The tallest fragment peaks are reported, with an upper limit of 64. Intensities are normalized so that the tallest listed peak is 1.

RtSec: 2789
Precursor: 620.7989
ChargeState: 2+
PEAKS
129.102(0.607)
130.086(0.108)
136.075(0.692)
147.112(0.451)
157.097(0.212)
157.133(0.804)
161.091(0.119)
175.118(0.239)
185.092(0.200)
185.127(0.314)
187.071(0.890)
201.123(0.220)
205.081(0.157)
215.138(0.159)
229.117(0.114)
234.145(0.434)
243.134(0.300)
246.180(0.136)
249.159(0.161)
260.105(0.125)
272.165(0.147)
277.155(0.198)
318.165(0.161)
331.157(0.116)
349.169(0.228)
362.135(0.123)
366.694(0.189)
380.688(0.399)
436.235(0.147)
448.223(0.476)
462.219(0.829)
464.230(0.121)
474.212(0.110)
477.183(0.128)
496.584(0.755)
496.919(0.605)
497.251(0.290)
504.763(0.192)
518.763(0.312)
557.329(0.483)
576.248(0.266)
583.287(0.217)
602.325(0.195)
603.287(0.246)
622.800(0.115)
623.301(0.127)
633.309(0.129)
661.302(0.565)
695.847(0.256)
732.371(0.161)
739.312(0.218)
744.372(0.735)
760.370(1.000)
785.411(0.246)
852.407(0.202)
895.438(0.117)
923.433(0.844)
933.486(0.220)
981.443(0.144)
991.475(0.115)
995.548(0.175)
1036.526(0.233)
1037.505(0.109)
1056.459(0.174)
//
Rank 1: ALSDHHVYLEG, probability 99%
Elemental formula: C55H81N15O18
Precursor error: -4.2 ppm
Termini: one end was not made by the enzyme
Residues the ladder does not order: A1-L2, S3-H6
Fragment ions: b7 = 760.37 | y2-H2O = 187.07 | b8 = 923.43 | b8++ = 462.22 | a2 = 157.13 | immonium Y = 136.08 | b6 = 661.30 | b7++ = 380.69 | b2 = 185.13 | b9++ = 518.76 | internal LE = 243.13 | b9 = 1036.53 | internal LS = 201.12 | b10++ = 583.29 | internal YL = 277.16 | y9 = 1056.46 | internal YL-CO = 249.16 | y3 = 318.17 | a7 = 732.37 | internal LE-CO = 215.14 | y2 = 205.08 | a6 = 633.31 | internal SDHH = 477.18 | a8 = 895.44 | b6++ = 331.16

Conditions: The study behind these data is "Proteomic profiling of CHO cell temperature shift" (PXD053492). The sample material stems from Cricetulus griseus. Recorded for this sample: strain: CHO-K1 (monoclonal antibody producing); material: cells; medium: SFM-II; treatment: temperature shift to 31 °C. The proteins had been digested by trypsin. Instrument and fragmentation method: Orbitrap Eclipse, HCD.